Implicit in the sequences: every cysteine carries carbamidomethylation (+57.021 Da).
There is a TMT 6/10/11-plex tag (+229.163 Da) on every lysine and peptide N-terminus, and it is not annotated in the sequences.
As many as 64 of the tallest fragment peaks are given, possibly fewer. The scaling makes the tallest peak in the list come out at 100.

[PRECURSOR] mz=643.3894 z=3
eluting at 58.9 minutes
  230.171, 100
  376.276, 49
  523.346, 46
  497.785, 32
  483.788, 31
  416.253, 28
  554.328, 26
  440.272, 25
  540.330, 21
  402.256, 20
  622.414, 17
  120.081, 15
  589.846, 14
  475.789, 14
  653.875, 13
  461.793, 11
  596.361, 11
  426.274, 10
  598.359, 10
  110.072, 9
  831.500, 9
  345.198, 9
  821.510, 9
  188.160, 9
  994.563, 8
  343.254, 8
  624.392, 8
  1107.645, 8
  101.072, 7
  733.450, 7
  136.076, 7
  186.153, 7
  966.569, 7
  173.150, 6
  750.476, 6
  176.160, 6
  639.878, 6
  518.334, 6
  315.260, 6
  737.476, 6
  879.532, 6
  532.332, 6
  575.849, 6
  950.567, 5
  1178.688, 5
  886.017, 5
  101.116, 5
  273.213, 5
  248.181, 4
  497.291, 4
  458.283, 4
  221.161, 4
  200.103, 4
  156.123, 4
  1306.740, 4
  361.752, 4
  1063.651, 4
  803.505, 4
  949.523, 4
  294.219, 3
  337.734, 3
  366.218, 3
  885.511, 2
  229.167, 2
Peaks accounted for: y1 at 376.276 | y2 at 523.346 | y3 at 622.414 | y4 at 750.476 | y5 at 821.510 | b1 at 345.198 | b3 at 831.500 | b3^2 at 416.253 | b4 at 994.563 | b4^2 at 497.785 | b5 at 1107.645 | b5^2 at 554.328 | b6 at 1178.688 | b6^2 at 589.846 | b7 at 1306.740 | b7^2 at 653.875 | y4-NH3 at 733.450 | a3 at 803.505 | a4 at 966.569 | internal AQ at 200.103 | immonium Q at 101.072 | immonium F at 120.081 | immonium Y at 136.076 | intact tag at 230.171
Candidate peptides:
  DKEYLAQVFK | confident, 99%
Modifications: only the fixed ones
Calculated mass: 1927.1387 Da
Precursor error: +4.0 ppm
Matched intensity: 58%
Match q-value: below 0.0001
Neutral mass: 1927.146 Da
Order not shown by the fragments: K2-E3

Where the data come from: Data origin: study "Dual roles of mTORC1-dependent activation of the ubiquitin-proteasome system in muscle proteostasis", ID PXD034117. organism=Mus musculus. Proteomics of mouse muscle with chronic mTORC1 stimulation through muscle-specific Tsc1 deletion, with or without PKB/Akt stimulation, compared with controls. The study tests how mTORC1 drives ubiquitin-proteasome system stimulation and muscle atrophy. Conditions of this sample: material: skeletal muscle. The peptides come from proteins digested with trypsin. The instrument used was Q Exactive HF.